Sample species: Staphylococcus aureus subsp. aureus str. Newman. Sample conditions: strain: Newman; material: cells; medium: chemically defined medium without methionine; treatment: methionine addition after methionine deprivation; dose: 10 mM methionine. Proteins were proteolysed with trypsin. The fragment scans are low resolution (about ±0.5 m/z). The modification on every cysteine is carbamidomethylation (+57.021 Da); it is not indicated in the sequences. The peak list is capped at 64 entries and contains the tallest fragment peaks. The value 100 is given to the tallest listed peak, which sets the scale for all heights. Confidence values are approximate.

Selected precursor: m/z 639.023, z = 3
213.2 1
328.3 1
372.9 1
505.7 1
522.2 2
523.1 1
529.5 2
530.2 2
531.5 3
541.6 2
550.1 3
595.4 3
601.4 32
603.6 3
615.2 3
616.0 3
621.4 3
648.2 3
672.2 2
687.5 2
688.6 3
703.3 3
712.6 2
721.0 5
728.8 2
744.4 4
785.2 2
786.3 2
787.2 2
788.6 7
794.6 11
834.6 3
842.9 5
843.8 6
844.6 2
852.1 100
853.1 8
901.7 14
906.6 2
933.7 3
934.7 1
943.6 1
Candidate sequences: {"LVDFQQQIVDHIQPVK[Label:13C(6)15N(2)]": "90%"}
Modified residues: a heavy SILAC label on K16; Molecular formula: C81[13C]6H139N21[15N]2O25; Matched intensity: 63%; Bonds covered: 5 of 15; From protein: Polyribonucleotide nucleotidyltransferase (pnp, A6QGH3); Position in protein: 215-230; Order not fixed by the main ion series: Q5-I8, V9-K16
Marked peaks:
213.2 1 unassigned
328.3 1 unassigned
372.9 1 unassigned
505.7 1 unassigned
522.2 2 unassigned
523.1 1 unassigned
529.5 2 unassigned
530.2 2 unassigned
531.5 3 unassigned
541.6 2 unassigned
550.1 3 unassigned
595.4 3 unassigned
601.4 32 y15+++
603.6 3 unassigned
615.2 3 unassigned
616.0 3 unassigned
621.4 3 unassigned
648.2 3 unassigned
672.2 2 unassigned
687.5 2 unassigned
688.6 3 unassigned
703.3 3 unassigned
712.6 2 unassigned
721.0 5 y12++
728.8 2 unassigned
744.4 4 unassigned
785.2 2 unassigned
786.3 2 unassigned
787.2 2 unassigned
788.6 7 unassigned
794.6 11 y13++
834.6 3 unassigned
842.9 5 unassigned
843.8 6 unassigned
844.6 2 unassigned
852.1 100 y14++
853.1 8 unassigned
901.7 14 y15++
906.6 2 unassigned
933.7 3 unassigned
934.7 1 unassigned
943.6 1 y8+